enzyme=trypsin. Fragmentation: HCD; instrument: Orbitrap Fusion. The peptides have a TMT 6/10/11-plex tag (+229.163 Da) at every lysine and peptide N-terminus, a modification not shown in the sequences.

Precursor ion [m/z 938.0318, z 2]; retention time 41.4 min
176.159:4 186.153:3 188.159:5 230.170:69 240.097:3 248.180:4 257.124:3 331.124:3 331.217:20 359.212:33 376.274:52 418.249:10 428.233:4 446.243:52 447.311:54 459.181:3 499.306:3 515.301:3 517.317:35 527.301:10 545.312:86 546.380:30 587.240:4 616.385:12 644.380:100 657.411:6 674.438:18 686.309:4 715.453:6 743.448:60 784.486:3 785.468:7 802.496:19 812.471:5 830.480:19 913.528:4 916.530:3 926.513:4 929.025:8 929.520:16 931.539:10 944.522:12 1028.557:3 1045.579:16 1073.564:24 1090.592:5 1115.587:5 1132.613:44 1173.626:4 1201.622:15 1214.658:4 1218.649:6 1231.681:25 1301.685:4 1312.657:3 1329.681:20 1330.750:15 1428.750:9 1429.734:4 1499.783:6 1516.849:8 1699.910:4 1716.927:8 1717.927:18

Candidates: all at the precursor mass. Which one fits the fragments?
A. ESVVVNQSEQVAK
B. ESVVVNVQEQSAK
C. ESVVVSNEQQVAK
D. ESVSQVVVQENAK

Best fit: C
Ion matches (b and y): 17 for A, 13 for B, 23 for C and 9 for D.

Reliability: 0.99
Assigned peaks: 230.17 tag ion; 257.12 internal QQ; 331.12 internal SNE; 331.22 a1; 359.21 b1; 376.27 y1; 418.25 a2; 428.23 b2-18; 446.24 b2; 447.31 y2; 459.18 internal SNEQ; 517.32 a3; 527.30 b3-18; 545.31 b3; 546.38 y3; 616.39 a4; 644.38 b4; 657.41 y4-17; 674.44 y4; 715.45 a5; 743.45 b5; 785.47 y5-17; 802.50 y5; 812.47 b6-18; 830.48 b6; 913.53 y6-18; 916.53 a7; 926.51 b7-18; 929.03 p-18^2+; 929.52 p-17^2+; 931.54 y6; 944.52 b7; 1028.56 y7-17; 1045.58 y7; 1073.56 b8; 1115.59 y8-17; 1132.61 y8; 1173.63 a9; 1201.62 b9; 1214.66 y9-17; 1231.68 y9; 1301.69 a10; 1312.66 b10-17; 1329.68 b10; 1330.75 y10; 1428.75 b11; 1499.78 b12; 1516.85 y12